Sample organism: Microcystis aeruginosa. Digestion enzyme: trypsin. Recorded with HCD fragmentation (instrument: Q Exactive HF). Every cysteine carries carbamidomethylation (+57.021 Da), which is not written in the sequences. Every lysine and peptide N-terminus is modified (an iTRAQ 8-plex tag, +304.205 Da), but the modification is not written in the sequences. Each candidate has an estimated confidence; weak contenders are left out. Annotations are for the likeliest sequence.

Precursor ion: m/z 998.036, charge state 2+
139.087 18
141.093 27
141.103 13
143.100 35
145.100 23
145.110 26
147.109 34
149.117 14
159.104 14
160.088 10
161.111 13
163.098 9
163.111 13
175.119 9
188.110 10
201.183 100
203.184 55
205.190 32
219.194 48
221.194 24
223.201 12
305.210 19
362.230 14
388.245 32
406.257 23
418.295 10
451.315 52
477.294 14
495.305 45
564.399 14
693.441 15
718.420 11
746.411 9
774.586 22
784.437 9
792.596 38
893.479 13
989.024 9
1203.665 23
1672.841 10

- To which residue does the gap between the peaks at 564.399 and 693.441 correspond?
  The residue mass of glutamate (E) is 129.043, which matches the gap of 129.042.

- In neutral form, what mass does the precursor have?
  1994.057 Da, calculated as (m/z − 1.00728) × 2.

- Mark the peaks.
  tag ion at 305.210; b1 at 406.257; y1 at 451.315; b2 at 477.294; y2 at 564.399; y3 at 693.441; b4-18 at 746.411; b5-18 at 893.479; prec-18(2+) at 989.024

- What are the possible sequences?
  TATWFFEDELK
Assignment confidence: very strong, 99%